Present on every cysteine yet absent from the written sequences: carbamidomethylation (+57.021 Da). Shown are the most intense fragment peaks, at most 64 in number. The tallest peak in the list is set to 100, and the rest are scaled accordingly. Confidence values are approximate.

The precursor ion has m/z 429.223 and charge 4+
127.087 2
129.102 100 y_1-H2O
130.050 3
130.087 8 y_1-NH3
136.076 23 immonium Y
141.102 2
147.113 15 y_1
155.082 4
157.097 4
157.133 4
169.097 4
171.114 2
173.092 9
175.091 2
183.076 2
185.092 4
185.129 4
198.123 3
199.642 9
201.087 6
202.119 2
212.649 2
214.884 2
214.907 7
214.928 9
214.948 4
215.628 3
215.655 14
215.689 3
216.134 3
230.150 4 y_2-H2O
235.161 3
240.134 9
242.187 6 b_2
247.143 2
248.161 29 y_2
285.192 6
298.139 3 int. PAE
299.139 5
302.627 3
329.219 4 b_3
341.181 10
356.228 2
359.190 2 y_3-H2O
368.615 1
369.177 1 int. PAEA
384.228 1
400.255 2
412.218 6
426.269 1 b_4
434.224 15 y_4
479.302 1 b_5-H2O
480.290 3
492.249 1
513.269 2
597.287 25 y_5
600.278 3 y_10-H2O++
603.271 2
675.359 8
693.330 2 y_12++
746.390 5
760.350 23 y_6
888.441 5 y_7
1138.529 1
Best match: IKSPAEAEKYYGETK (prob. 99%)
Mods: none | Formula: C77H120N18O26 | Theoretical neutral mass: 1712.8621 Da | Share of listed intensity explained: 59%

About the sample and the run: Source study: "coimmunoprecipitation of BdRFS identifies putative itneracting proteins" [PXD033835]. Source species: Brachypodium distachyon. Sample conditions: material: leaf; health: healthy; extract: co-immunoprecipitation eluate, in-gel trypsin digest. Proteins were digested with trypsin. Source instrument: Q Exactive HF. These are deconvoluted peaks, so an ion of higher charge, the precursor included, can appear at its 1+ m/z.